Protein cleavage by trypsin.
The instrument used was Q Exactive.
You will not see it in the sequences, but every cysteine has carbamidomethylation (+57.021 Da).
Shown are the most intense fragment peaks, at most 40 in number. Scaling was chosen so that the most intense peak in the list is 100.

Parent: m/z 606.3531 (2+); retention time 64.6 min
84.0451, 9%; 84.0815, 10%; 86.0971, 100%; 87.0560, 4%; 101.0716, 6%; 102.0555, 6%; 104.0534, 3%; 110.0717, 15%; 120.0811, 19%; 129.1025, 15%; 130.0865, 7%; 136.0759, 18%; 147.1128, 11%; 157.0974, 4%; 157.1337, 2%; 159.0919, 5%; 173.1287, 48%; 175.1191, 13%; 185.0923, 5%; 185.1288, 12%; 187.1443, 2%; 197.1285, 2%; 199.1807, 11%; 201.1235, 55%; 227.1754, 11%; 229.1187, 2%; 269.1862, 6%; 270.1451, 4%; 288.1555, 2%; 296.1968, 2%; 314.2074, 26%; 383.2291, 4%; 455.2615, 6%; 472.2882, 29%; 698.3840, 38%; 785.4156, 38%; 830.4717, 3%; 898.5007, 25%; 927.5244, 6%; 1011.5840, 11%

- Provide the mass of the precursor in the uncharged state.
  The value is 1210.692 Da, the product of (m/z − 1.00728) and 2.

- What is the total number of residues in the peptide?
  11 residues in total.

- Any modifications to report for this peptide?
  Modifications to report: none.

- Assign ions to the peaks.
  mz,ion
175.1191,y(1) +R
472.2882,y(4) +PSL
698.3840,y(6) +PE
785.4156,y(7) +S
898.5007,y(8) +L
1011.5840,y(9) +I
201.1235,b(2) +SI
314.2074,b(3) +I
455.2615,y(4)-NH3
296.1968,b(3)-H2O
173.1287,a(2)
157.0974,int SP-CO
185.0923,int SP
199.1807,int II-CO
227.1754,int II
84.0451,imm. E-H2O
86.0971,imm. L/I
102.0555,imm. E

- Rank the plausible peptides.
    SIILSPEPSLR | 99%

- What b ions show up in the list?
  b2 and b3.

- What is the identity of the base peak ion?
  At m/z 86.0971 the ion is imm. L/I, which denotes the immonium ion of leucine or isoleucine.

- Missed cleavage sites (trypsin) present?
  Zero.

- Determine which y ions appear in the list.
  y1, y4, y6, y7, y8 and y9.